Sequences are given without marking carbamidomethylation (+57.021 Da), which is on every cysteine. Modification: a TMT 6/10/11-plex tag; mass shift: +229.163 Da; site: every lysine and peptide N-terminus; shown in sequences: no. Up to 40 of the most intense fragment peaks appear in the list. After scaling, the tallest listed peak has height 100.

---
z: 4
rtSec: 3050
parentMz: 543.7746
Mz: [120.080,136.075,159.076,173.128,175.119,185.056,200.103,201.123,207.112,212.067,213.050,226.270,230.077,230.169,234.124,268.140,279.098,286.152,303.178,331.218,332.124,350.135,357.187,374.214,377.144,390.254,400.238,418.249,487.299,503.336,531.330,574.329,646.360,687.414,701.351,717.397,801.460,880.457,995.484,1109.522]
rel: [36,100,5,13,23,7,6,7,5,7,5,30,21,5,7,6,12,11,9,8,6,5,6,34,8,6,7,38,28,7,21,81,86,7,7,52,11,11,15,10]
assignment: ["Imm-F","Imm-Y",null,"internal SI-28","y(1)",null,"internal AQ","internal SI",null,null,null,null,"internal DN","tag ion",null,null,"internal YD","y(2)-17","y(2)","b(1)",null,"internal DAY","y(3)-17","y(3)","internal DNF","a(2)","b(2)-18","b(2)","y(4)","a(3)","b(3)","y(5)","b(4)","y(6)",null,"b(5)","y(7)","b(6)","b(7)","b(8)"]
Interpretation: TSIDAYDNFDNISLAQR
ID confidence: confident, 99%
Elemental formula: C91[13C]4H147N24[15N]O33
Monoisotopic mass: 2171.0698 Da
Error: -0.2 ppm
Explained intensity: 89%
Bond coverage: 15 of 16
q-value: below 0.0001
Protein: Clathrin heavy chain 1 (CLTC, Q00610)
Residues: 1482-1498

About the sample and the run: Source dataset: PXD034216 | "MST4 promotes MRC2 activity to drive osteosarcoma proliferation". The specimen is from Homo sapiens. The sample: strain: SaOS-2; material: osteosarcoma cells; tmt mix: MST4 overexpression and empty vector control, three replicates each. Proteins were digested with trypsin. Peptides were fragmented with HCD and the spectra were recorded on Orbitrap Fusion.